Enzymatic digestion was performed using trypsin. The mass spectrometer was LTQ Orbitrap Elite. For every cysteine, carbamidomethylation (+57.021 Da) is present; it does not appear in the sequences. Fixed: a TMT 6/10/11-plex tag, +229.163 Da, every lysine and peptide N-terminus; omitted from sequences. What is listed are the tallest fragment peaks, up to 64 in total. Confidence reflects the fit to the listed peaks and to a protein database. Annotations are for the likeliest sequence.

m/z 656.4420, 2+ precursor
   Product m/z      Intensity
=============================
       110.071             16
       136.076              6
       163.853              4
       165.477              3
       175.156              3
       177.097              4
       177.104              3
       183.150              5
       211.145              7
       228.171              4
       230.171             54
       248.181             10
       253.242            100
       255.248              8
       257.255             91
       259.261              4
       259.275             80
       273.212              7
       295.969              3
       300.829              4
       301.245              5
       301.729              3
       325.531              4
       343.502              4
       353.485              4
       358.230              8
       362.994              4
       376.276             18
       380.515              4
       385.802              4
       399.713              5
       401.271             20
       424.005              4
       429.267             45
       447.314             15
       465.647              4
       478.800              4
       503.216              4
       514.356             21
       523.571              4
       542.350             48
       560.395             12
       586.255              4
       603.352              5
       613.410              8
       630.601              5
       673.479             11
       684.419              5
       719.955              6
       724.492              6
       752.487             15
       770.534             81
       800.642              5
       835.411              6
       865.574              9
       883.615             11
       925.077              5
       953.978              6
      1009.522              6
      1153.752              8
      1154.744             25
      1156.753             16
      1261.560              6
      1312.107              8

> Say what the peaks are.
376.276	y1 +K
447.314	y2 +A
560.395	y3 +L
673.479	y4 +L
770.534	y5 +P
883.615	y6 +I
358.230	b2 +AG
429.267	b3 +A
542.350	b4 +I
752.487	b6 +PL
865.574	b7 +L
273.212	a1
401.271	a3
514.356	a4
724.492	a6
230.171	intact tag

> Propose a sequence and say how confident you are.
1. AGAIPLLAK - very strong

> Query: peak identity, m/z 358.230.
It is b2 at m/z 358.230: the first 2 residues (AG), charge 1+.